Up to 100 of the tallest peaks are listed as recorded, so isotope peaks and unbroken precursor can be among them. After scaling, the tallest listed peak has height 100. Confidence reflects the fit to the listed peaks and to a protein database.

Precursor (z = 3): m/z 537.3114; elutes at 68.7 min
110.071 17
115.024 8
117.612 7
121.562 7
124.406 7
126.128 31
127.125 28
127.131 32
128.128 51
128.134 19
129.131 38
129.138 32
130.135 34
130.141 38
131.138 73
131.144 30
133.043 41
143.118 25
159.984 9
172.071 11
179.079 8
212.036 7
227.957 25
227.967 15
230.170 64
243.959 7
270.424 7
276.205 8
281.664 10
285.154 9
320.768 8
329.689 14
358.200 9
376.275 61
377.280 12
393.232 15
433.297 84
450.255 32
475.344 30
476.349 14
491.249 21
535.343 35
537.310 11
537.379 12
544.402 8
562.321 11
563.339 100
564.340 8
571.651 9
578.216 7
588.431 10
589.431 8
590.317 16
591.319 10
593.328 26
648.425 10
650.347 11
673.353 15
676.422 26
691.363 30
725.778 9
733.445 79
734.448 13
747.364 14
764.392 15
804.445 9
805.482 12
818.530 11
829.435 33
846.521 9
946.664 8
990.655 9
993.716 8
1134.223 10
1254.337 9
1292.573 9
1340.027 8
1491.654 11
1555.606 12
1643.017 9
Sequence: [TMT6plex]-YGLIGLNGC[Carbamidomethyl]GK[TMT6plex]
Assignment confidence: 99%
Mods: a TMT 6/10/11-plex tag on the N-terminus, carbamidomethylation on C9 and a TMT 6/10/11-plex tag on K11; Chemical formula: C66[13C]8H122N16[15N]2O19S; Error: +3.7 ppm; Bond coverage: 10 of 10; Observed mass: 1608.912 Da; Order not shown by the fragments: none
Labelled peaks: 376.275 y1; 433.297 y2; 593.328 y3; 650.347 y4; 764.392 y5; 393.232 b1; 450.255 b2; 563.339 b3; 676.422 b4; 733.445 b5; 846.521 b6; 747.364 y5-NH3; 535.343 a3; 648.425 a4; 818.530 a6; 537.310 p+++; 172.071 int(NG); 285.154 int(GLN); 133.043 Imm-C(cam); 230.170 whole tag; 126.128 tag reporter; 127.125 tag reporter; 127.131 tag reporter; 128.128 tag reporter; 128.134 tag reporter; 129.131 tag reporter; 129.138 tag reporter; 130.135 tag reporter; 130.141 tag reporter; 131.138 tag reporter; 131.144 tag reporter; 377.280 y1 M+1; 564.340 b3 M+1; 734.448 b5 M+1

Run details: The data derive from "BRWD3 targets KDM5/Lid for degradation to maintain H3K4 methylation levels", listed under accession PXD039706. The sample was prepared from Drosophila melanogaster. Protein digestion was performed with trypsin. Instrument: Orbitrap Fusion (fragmentation by HCD).